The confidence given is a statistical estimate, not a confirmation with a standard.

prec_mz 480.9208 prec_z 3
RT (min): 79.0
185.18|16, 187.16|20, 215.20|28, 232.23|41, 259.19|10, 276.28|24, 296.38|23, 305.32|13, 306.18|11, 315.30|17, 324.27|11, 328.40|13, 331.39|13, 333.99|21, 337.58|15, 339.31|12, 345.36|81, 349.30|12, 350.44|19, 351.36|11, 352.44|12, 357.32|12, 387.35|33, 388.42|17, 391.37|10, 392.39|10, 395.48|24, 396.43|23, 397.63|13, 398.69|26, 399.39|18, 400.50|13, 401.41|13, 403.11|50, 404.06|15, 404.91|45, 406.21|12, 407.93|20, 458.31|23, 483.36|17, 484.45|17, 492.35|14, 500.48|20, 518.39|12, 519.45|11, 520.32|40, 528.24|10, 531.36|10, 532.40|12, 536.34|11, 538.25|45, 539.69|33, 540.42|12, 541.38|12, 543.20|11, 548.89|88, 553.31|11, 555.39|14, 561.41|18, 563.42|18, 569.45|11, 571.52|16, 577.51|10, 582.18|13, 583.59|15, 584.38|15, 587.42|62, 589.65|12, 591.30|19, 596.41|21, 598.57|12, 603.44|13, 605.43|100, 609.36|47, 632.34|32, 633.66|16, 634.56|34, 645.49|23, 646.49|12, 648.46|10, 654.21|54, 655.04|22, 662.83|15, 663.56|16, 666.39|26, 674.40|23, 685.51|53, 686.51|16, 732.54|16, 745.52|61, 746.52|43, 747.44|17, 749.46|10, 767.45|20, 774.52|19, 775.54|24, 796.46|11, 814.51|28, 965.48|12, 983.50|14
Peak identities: 232.23 y(2) +GR | 345.36 y(3) +I | 458.31 y(4) +L | 587.42 y(5) +E | 674.40 y(6) +S | 775.54 y(7) +T | 324.27 b(3) +HAD | 538.25 b(5) +LT | 609.36 b(6) +A | 305.32 b(6)++ | 666.39 b(7) +G | 333.99 b(7)++ | 767.45 b(8) +T | 983.50 b(10) +SE | 492.35 b(10)++ | 548.89 b(11)++ +L | 605.43 b(12)++ +I | 215.20 y(2)-NH3 | 569.45 y(5)-H2O | 520.32 b(5)-H2O
Hits: {"HADLTAGTSELIGR": "high"}
Formula: C60H101N19O22
Share of listed intensity explained: 33%
Backbone bonds with an ion: 9 of 13
From protein: Succinate-semialdehyde dehydrogenase (NADP+) (gabD, Q6MLS9)
Position in protein: 157-170

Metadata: Digestion: trypsin. Fragmentation | CID. Low-resolution MS/MS; allow 0.5 m/z on fragment masses.